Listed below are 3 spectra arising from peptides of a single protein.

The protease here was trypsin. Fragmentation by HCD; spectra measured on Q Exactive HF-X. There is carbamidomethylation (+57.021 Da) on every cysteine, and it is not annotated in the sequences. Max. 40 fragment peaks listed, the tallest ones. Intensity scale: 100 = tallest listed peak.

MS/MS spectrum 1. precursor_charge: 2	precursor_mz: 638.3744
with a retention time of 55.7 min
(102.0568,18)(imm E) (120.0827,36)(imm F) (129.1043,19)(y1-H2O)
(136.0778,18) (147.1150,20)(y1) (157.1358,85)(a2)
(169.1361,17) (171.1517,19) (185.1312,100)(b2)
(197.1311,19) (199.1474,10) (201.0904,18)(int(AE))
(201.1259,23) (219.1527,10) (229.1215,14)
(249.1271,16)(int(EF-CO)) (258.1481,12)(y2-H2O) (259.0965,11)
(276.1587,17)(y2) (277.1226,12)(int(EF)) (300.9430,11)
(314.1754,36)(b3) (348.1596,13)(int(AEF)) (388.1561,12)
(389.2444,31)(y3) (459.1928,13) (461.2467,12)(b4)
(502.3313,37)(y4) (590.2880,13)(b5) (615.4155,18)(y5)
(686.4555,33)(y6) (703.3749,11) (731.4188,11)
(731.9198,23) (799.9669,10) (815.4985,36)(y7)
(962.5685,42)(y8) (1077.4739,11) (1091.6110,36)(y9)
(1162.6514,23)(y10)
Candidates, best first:
- LAEFEAIIIEK | 0.99

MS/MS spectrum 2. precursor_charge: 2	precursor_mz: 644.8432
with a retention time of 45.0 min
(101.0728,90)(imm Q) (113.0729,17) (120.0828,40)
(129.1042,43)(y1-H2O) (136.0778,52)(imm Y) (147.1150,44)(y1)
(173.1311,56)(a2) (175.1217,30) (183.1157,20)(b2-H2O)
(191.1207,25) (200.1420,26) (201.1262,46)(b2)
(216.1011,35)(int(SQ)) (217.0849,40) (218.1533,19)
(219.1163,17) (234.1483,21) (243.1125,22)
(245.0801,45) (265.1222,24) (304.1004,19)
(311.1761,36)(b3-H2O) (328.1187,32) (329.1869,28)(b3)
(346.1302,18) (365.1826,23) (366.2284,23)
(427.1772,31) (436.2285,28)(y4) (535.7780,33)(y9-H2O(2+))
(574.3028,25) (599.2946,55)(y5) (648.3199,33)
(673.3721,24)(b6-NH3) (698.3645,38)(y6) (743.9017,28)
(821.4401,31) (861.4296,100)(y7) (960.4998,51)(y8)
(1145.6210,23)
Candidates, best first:
- LSQVYVYASMK | 0.99

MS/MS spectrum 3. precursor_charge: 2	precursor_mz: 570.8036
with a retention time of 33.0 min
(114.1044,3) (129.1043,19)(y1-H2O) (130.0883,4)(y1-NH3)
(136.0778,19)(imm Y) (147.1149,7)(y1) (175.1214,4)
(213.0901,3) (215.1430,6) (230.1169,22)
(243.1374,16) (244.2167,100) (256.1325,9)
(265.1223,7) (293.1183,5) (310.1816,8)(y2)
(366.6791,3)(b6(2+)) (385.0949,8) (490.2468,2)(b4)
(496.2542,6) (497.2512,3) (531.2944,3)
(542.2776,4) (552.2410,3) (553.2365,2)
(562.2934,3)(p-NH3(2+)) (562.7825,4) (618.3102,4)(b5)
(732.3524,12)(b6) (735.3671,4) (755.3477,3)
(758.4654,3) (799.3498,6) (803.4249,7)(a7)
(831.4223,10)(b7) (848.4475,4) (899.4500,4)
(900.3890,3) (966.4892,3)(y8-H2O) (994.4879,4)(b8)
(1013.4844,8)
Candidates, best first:
- RDAFQNVYK | 0.99

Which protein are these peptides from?
Oligopeptidase F (pepF, A0A1D2KUE0, Brochothrix thermosphacta).

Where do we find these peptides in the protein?
LSQVYVYASMK (71-81), RDAFQNVYK (215-223), LAEFEAIIIEK (592-602).

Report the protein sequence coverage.
Of the 602 residues in the protein, the peptides cover 31, or 5%.